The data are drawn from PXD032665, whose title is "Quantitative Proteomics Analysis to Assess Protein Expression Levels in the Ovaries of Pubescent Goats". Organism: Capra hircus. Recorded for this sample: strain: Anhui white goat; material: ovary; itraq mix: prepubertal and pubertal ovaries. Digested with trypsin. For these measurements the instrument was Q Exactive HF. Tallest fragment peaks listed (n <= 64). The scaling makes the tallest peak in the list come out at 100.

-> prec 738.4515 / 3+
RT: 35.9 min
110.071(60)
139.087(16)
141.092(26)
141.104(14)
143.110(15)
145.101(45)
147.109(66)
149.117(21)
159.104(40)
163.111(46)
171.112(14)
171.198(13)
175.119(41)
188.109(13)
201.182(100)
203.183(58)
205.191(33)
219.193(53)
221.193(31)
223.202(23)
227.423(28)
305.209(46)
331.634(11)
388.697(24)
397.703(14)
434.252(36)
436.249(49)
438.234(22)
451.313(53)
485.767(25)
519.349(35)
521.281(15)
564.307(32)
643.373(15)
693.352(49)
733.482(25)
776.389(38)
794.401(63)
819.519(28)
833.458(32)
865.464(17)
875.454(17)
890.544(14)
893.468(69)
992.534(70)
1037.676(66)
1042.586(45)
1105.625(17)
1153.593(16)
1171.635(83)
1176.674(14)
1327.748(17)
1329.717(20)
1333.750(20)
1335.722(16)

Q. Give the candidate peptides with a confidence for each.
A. [iTRAQ8plex]-MQETVVLAPGK[iTRAQ8plex]K[iTRAQ8plex], near certain

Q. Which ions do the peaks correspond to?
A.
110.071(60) unassigned
139.087(16) unassigned
141.092(26) unassigned
141.104(14) unassigned
143.110(15) unassigned
145.101(45) unassigned
147.109(66) unassigned
149.117(21) unassigned
159.104(40) unassigned
163.111(46) unassigned
171.112(14) unassigned
171.198(13) unassigned
175.119(41) unassigned
188.109(13) unassigned
201.182(100) unassigned
203.183(58) unassigned
205.191(33) unassigned
219.193(53) unassigned
221.193(31) unassigned
223.202(23) unassigned
227.423(28) unassigned
305.209(46) whole tag
331.634(11) unassigned
388.697(24) unassigned
397.703(14) unassigned
434.252(36) unassigned
436.249(49) b1
438.234(22) unassigned
451.313(53) y1
485.767(25) unassigned
519.349(35) y4^2
521.281(15) unassigned
564.307(32) b2
643.373(15) unassigned
693.352(49) b3
733.482(25) unassigned
776.389(38) b4-H2O
794.401(63) b4
819.519(28) unassigned
833.458(32) unassigned
865.464(17) unassigned
875.454(17) b5-H2O
890.544(14) unassigned
893.468(69) b5
992.534(70) b6
1037.676(66) y4
1042.586(45) unassigned
1105.625(17) b7
1153.593(16) unassigned
1171.635(83) unassigned
1176.674(14) b8
1327.748(17) unassigned
1329.717(20) unassigned
1333.750(20) unassigned
1335.722(16) unassigned

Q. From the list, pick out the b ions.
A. b1, b2, b3, b4, b5, b6, b7 and b8.

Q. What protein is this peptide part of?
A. PPFIA binding protein 1 (PPFIBP1, A0A452G678), residues 350 to 361.